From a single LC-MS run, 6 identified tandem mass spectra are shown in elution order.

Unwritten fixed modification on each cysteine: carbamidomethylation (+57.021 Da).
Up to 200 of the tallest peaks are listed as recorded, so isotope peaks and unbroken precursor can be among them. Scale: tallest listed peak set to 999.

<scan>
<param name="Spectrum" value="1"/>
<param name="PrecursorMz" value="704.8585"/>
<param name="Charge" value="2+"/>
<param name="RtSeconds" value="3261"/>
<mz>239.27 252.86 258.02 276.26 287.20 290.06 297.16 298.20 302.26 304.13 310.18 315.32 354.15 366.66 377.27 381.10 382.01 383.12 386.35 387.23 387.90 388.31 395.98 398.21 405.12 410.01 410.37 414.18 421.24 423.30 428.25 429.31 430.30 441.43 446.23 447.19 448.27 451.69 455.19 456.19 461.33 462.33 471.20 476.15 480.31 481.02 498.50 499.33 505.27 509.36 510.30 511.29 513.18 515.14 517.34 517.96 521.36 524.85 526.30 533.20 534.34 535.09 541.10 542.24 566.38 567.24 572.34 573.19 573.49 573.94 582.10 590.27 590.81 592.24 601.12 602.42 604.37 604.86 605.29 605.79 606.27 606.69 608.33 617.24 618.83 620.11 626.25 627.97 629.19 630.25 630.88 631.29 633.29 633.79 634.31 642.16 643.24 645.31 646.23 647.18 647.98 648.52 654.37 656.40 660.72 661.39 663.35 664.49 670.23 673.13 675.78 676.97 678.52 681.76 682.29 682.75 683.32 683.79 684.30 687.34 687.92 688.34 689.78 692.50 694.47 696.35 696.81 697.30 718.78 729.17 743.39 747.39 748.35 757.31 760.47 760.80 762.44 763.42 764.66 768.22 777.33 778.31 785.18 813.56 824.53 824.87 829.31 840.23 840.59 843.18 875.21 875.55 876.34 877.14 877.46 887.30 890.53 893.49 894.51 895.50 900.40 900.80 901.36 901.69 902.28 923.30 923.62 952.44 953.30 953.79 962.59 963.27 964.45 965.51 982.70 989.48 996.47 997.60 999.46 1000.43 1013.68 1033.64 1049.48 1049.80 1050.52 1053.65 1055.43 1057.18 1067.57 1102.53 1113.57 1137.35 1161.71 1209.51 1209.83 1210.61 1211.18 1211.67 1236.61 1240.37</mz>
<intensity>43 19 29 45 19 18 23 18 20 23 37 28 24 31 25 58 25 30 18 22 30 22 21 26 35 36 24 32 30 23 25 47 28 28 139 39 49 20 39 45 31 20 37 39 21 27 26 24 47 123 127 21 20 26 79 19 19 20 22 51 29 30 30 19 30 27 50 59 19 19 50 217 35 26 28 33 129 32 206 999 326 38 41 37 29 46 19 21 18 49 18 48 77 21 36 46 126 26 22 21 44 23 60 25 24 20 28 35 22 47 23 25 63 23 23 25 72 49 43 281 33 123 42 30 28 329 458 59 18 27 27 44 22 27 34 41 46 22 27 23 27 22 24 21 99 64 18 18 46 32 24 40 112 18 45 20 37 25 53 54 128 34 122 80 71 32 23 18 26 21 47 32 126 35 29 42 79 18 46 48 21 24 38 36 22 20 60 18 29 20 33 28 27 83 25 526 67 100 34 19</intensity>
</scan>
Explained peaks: 297.16 b3; 446.23 y4; 447.19 y4 isotope; 509.36 b5; 533.20 y5; 566.38 b6; 605.79 y11^2+; 696.35 y6; 696.81 prec-NH3^2+; 876.34 b8; 900.40 y8; 999.46 y9; 1209.51 y11
Proposed sequence: AQPLVGM(+15.99)YSPTTK
Confidence in the match: 90%
Error: -3.1 ppm | Matched intensity: 24%

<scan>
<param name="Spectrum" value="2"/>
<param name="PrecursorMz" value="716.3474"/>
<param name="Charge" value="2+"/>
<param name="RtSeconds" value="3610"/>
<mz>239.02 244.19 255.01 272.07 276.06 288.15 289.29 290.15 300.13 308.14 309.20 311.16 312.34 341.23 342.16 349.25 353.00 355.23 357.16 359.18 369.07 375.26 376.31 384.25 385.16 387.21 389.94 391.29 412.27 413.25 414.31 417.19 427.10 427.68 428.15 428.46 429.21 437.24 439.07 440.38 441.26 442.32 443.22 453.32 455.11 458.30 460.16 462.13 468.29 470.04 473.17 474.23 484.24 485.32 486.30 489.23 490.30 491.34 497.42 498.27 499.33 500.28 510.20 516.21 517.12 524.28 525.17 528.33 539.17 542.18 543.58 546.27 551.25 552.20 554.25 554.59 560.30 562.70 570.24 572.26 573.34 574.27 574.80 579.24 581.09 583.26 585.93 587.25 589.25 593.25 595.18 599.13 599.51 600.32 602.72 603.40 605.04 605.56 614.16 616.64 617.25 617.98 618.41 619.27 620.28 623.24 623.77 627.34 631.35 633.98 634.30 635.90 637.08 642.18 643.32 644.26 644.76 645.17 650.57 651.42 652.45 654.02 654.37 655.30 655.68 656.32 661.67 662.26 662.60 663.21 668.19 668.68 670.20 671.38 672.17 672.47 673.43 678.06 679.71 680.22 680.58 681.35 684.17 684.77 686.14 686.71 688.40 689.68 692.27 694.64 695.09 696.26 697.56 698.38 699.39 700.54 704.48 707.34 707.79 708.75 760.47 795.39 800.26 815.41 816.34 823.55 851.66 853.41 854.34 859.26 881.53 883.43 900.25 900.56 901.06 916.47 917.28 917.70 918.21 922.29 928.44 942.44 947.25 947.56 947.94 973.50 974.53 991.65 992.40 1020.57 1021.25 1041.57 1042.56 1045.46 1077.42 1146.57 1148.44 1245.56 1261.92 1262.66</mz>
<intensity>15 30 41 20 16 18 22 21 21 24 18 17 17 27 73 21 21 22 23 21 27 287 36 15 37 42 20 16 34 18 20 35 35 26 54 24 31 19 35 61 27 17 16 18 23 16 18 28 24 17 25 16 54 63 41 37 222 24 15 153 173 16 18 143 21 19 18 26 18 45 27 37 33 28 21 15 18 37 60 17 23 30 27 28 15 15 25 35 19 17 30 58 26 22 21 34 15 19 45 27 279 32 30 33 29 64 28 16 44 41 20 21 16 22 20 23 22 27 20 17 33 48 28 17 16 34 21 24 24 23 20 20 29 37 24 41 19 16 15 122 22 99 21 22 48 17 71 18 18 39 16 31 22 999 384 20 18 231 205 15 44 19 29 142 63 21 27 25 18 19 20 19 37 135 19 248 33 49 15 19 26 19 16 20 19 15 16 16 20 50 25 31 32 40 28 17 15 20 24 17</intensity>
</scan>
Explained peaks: 375.26 y3; 376.31 y3 isotope; 387.21 b4; 490.30 y4; 491.34 y4 isotope; 498.27 b5-H2O; 516.21 b5; 517.12 b5 isotope; 617.25 b6; 619.27 y5; 698.38 b7-H2O or y6-H2O; 707.34 prec-H2O^2+; 815.41 y7; 816.34 y7 isotope; 916.47 y8; 917.28 y8 isotope; 1045.46 y9
Proposed sequence: AVDTETVPEDLSR
Confidence in the match: 98%
Error: -6.0 ppm | Matched intensity: 34%

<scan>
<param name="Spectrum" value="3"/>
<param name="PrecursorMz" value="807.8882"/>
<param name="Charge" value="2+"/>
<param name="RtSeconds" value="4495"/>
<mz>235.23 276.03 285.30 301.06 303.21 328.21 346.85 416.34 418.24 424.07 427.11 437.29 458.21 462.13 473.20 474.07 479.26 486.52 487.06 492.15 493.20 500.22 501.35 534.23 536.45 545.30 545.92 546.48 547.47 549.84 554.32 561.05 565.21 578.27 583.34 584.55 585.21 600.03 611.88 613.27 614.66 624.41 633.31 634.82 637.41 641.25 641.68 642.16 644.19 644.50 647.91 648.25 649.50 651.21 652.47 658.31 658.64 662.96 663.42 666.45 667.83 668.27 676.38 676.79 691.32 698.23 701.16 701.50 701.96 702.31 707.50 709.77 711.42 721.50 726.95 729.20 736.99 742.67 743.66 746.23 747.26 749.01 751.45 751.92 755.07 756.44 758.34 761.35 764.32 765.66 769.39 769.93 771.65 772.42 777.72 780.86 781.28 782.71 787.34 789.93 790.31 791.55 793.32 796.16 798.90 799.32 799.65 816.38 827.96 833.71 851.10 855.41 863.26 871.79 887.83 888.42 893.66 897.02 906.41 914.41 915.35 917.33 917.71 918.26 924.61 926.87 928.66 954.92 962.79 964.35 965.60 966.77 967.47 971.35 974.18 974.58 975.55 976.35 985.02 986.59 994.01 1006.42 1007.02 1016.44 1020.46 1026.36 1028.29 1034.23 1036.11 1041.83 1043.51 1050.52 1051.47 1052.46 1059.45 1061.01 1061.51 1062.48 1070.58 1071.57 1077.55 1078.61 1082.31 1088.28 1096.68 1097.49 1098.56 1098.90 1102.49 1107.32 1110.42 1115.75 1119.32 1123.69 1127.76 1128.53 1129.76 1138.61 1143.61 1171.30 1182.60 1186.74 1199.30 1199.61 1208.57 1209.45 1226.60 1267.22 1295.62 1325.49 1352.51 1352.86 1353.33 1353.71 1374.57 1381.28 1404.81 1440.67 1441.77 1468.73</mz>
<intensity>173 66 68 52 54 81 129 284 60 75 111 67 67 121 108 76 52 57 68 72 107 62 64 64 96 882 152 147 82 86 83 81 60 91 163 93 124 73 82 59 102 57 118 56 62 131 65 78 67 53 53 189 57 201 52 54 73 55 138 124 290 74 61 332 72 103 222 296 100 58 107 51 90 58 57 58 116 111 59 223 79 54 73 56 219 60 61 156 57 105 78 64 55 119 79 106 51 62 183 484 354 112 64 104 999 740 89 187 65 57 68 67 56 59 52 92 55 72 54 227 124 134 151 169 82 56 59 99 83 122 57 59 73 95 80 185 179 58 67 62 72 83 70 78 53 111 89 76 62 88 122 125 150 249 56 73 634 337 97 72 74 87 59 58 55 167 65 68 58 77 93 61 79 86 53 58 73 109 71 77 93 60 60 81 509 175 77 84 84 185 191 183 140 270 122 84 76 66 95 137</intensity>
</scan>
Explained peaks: 235.23 a2; 303.21 y2; 416.34 y3; 545.30 y4; 554.32 b5; 613.27 a6; 641.25 b6; 644.50 y5; 676.79 y13^2+; 698.23 b7; 701.50 y6; 781.28 b8-H2O; 798.90 prec-H2O^2+; 816.38 y7; 914.41 b9; 915.35 b9 isotope; 917.33 y8; 971.35 b10; 974.58 y9; 1043.51 y10-H2O; 1052.46 b11-H2O; 1061.51 y10; 1062.48 y10 isotope; 1070.58 b11; 1071.57 b11 isotope; 1199.61 b12; 1208.57 y11; 1209.45 y11 isotope; 1295.62 y12; 1352.51 y13; 1440.67 b14
Proposed sequence: YVGSFSGTDGVELQR
Confidence in the match: 99%
Error: -4.1 ppm | Matched intensity: 30%

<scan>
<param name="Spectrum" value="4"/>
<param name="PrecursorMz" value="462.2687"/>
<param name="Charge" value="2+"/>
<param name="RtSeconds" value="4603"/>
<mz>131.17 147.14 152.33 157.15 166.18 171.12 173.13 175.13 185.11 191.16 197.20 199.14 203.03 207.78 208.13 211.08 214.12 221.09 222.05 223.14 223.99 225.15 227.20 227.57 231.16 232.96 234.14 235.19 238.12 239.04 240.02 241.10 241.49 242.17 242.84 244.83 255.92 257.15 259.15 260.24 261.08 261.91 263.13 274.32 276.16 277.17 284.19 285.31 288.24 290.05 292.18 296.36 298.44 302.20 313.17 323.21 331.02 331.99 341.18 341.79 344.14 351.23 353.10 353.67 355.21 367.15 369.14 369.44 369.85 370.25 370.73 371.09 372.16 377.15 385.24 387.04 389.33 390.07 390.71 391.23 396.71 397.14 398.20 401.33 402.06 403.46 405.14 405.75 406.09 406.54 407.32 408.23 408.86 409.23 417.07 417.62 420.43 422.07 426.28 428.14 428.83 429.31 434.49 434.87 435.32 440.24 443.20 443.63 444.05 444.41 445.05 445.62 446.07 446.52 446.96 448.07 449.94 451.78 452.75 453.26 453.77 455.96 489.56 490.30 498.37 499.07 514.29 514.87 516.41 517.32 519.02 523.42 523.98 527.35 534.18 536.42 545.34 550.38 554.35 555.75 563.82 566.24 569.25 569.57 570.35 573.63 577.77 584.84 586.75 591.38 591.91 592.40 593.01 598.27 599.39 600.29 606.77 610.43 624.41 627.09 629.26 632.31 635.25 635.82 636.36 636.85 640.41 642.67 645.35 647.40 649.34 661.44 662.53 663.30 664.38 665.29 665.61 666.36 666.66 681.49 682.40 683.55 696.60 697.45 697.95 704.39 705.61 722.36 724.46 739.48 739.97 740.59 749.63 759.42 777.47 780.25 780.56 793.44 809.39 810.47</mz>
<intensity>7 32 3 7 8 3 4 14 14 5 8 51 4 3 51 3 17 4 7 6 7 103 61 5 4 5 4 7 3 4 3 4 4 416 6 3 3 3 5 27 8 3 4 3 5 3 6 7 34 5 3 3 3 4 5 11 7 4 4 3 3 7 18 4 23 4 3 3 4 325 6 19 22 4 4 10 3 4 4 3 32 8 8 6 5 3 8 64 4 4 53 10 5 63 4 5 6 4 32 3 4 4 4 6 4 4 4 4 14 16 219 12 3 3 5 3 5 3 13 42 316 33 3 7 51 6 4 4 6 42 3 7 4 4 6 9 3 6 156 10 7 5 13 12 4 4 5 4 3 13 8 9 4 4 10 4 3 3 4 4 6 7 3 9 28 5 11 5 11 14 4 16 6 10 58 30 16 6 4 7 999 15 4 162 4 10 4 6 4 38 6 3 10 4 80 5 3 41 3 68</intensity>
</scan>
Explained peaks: 147.14 y1; 225.15 b2-NH3; 242.17 b2; 260.24 y2; 370.25 b3; 405.75 y6^2+; 407.32 y3; 408.23 y3 isotope; 453.26 prec-H2O^2+; 517.32 b4; 554.35 y4; 636.36 a5; 664.38 b5; 665.29 b5 isotope; 682.40 y5; 683.55 y5 isotope; 777.47 b6; 793.44 y6-NH3; 810.47 y6
Proposed sequence: LQQFFLK
Confidence in the match: 99%
Error: -5.2 ppm | Matched intensity: 54%

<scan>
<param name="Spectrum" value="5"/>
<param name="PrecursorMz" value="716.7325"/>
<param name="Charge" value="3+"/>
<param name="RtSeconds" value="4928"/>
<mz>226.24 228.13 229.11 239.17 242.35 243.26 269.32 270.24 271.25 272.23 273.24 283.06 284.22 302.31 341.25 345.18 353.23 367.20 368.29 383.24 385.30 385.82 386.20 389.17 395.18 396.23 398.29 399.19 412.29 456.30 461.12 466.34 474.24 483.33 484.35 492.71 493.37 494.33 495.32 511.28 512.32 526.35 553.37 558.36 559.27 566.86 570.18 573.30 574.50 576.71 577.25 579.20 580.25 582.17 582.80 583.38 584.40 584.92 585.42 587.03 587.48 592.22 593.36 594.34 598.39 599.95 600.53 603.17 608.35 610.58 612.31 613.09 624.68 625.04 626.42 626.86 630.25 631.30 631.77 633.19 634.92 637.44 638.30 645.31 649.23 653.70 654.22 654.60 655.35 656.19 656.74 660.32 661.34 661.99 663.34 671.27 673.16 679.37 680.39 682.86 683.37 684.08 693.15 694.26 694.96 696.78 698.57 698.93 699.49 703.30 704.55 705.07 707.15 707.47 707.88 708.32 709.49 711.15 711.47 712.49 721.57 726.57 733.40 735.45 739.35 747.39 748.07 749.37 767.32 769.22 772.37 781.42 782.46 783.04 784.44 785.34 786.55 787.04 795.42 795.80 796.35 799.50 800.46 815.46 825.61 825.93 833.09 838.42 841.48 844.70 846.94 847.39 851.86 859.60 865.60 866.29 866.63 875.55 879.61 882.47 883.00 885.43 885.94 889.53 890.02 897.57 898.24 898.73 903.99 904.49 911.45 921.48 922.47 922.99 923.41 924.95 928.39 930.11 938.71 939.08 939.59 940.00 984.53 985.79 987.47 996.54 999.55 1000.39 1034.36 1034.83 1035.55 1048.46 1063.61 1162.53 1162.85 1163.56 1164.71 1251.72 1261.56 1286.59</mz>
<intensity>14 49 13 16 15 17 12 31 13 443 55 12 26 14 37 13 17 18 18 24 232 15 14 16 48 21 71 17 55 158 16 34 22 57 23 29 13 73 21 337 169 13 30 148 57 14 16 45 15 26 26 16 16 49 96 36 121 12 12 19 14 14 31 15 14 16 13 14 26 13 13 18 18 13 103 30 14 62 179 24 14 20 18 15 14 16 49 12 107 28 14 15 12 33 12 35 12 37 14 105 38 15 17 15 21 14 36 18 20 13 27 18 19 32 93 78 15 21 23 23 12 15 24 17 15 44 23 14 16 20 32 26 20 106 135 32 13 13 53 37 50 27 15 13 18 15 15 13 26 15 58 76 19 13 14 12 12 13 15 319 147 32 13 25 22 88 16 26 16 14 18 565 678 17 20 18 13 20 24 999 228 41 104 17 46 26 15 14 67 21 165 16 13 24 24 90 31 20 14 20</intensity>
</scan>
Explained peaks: 272.23 y2; 385.30 y3; 456.30 y4; 582.80 y11^2+; 584.40 y5; 626.42 b13^2+; 655.35 y6; 656.19 y6 isotope; 682.86 b14^2+; 747.39 b15^2+; 781.42 b7-H2O; 783.04 b16^2+; 784.44 y7; 785.34 y7 isotope; 799.50 b7; 800.46 b7 isotope; 846.94 b17^2+; 882.47 b18^2+; 897.57 y8; 939.08 b19^2+; 984.53 b10; 996.54 y9; 1251.72 b13
Proposed sequence: VPVRPSYGGAPAVLEAQALPR
Confidence in the match: 99%
Error: -4.4 ppm | Matched intensity: 34%

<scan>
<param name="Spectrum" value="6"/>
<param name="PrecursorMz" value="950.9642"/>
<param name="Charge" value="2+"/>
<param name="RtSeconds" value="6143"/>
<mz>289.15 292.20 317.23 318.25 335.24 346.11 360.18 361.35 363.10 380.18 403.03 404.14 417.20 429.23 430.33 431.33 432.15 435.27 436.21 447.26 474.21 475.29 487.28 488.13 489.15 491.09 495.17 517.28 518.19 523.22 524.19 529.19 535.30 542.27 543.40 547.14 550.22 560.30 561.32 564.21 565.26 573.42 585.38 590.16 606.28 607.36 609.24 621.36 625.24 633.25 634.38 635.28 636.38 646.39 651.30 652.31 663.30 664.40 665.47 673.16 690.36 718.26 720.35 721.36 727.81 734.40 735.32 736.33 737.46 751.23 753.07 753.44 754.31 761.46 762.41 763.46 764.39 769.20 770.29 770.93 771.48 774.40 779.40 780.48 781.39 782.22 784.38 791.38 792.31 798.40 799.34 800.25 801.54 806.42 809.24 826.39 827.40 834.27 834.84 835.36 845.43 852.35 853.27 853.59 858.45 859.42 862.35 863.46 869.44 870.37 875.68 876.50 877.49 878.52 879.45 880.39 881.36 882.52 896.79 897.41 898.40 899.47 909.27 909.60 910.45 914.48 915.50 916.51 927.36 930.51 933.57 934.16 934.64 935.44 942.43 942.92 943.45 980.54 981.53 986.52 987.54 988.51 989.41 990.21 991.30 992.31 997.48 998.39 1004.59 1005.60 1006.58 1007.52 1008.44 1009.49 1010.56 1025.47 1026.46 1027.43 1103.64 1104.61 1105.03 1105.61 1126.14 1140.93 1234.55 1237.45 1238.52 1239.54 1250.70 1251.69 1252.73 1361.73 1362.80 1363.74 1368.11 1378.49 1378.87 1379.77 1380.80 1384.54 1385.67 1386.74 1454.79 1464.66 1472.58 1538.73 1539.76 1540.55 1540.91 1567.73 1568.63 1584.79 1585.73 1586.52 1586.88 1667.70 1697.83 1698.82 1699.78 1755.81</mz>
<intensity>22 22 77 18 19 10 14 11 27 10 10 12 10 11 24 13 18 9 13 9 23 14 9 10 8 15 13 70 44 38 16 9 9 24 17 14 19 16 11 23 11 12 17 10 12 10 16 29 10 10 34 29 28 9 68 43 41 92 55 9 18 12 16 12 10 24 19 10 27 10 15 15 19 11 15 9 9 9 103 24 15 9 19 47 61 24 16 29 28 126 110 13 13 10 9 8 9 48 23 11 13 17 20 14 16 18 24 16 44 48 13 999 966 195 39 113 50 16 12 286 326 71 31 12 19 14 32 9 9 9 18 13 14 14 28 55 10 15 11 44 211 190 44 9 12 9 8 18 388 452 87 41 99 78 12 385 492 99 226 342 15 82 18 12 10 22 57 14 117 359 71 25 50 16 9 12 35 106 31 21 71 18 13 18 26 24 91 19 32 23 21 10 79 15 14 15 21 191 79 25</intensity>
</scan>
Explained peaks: 292.20 b3; 317.23 y3; 363.10 b4; 430.33 y4; 517.28 y5; 523.22 b5; 524.19 b5 isotope; 634.38 b6-NH3; 651.30 b6; 664.40 y6; 770.29 a7 or y13^2+; 780.48 b7-H2O; 781.39 b7-NH3; 782.22 b7-NH3 isotope; 798.40 b7; 876.50 y8; 880.39 b8-NH3; 881.36 b8-NH3 isotope; 897.41 b8; 986.52 y9-H2O; 987.54 y9-NH3; 1004.59 y9; 1008.44 b9-NH3; 1009.49 b9-NH3 isotope; 1025.47 b9; 1103.64 y10; 1237.45 b11; 1250.70 y11; 1361.73 y12-NH3; 1378.87 y12; 1384.54 b12; 1538.73 y13; 1567.73 b14-NH3; 1568.63 b14-NH3 isotope; 1697.83 b15
Proposed sequence: YAGACQFVQPDFSIIGK
Confidence in the match: 99%
Error: -2.7 ppm | Matched intensity: 36%

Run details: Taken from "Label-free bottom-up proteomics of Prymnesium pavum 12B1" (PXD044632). Source organism: Prymnesium parvum. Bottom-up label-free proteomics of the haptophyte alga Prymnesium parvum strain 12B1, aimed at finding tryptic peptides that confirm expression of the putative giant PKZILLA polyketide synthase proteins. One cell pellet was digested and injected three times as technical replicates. Sample conditions: strain: 12B1; material: lyophilized cell pellet; extract: tryptic peptides (urea/SDS lysate). The proteins had been digested by trypsin. Instrument = Orbitrap Fusion; fragmentation = CID. Expect fragment mass errors of up to 0.5 m/z.